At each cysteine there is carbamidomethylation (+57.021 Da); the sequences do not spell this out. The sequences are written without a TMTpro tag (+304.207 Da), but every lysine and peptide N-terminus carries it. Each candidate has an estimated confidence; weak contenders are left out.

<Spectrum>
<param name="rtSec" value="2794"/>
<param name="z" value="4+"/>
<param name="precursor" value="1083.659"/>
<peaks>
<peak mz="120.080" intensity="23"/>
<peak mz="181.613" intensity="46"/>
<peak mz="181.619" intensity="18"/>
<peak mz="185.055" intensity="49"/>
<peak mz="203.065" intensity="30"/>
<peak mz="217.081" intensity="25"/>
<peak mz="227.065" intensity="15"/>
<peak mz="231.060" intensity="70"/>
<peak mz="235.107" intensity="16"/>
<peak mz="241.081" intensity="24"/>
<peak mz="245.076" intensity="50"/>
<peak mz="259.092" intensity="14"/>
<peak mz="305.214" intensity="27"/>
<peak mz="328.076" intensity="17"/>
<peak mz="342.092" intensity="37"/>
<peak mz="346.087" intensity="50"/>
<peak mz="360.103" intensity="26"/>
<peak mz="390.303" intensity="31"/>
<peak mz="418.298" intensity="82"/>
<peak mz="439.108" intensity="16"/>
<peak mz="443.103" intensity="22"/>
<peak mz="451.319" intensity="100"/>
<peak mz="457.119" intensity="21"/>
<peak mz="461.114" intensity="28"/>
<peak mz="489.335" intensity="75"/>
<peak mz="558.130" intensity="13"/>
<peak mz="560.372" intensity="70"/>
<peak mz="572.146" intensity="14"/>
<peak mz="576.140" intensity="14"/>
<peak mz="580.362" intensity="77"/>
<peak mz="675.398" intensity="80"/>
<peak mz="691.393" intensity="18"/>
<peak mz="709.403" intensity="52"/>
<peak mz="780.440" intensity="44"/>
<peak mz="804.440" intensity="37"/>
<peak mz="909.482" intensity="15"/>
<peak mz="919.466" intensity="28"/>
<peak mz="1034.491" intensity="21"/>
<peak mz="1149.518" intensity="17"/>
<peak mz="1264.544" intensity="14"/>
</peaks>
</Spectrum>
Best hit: LAADEDDDDDDEEDDDEDDDDDDFDDEEAEEK [highly likely, 90%]
Mods: only the fixed ones
Calculated mass: 4330.6094 Da
Observed mass: 4330.607 Da
Order not fixed by the main ion series: D10-E27
Identified fragments: 451.319: y1, 580.362: y2, 709.403: y3, 780.440: y4, 909.482: y5, 418.298: b1, 489.335: b2, 560.372: b3, 675.398: b4, 804.440: b5, 919.466: b6, 1034.491: b7, 1149.518: b8, 1264.544: b9, 691.393: y3-H2O, 390.303: a1, 203.065: internal-DD-CO, 217.081: internal-DE-CO, 227.065: internal-DE-H2O, 231.060: internal-DD, 241.081: internal-EE-H2O, 245.076: internal-DE, 259.092: internal-EE, 342.092: internal-DED-H2O, 346.087: internal-DDD, 360.103: internal-DED, 461.114: internal-DDDD, 120.080: imm. F, 305.214: intact tag

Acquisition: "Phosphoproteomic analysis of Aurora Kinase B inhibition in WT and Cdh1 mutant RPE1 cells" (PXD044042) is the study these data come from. The sample was taken from Homo sapiens. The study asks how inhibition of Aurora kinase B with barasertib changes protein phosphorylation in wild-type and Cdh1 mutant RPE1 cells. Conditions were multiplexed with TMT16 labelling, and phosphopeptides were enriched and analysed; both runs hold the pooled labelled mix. Sample conditions: strain: RPE1; material: cells; tmt mix: wild type and Cdh1 mutant, barasertib and untreated. The proteins had been digested by trypsin. The instrument in this experiment was Orbitrap Eclipse; ions were fragmented by HCD.